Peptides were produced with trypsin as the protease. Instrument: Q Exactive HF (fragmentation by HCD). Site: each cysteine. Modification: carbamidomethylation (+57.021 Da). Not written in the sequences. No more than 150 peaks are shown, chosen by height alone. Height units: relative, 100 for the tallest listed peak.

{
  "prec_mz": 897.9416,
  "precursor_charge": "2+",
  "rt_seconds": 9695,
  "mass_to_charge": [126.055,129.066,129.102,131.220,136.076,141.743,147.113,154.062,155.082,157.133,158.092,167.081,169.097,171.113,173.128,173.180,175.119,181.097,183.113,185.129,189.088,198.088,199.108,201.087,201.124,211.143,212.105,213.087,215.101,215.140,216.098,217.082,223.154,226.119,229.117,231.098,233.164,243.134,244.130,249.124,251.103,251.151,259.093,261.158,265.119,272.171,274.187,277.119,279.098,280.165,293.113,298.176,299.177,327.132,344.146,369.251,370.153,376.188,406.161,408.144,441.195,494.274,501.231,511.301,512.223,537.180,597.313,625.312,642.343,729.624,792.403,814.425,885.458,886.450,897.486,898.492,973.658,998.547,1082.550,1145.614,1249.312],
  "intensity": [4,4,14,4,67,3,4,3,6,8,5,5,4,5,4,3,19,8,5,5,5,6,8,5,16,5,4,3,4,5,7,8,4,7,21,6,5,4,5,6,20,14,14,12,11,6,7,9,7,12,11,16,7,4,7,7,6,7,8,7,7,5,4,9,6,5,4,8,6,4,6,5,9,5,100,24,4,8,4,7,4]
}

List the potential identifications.
IDYEEFLAATMHLNK
Match confidence: firm

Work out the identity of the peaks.
y1-H2O	129.102
Imm-Y	136.076
y1	147.113
a2	201.124
b2	229.117
y2-NH3	244.130
y2	261.158
TMH internal	370.153
EEF internal	406.161
ATMH internal	441.195
y4-NH3	494.274
y4	511.301
DYEE internal	537.180
y5-NH3	625.312
y5	642.343
y7	814.425
y8	885.458
y9	998.547
y10	1145.614

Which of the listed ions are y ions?
y1, y2, y4, y5, y7, y8, y9 and y10.

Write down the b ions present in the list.
b2.

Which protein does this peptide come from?
Calcium-dependent protein kinase (CHLRE_19g750597v5, A0A2K3CND8), residues 391 to 405.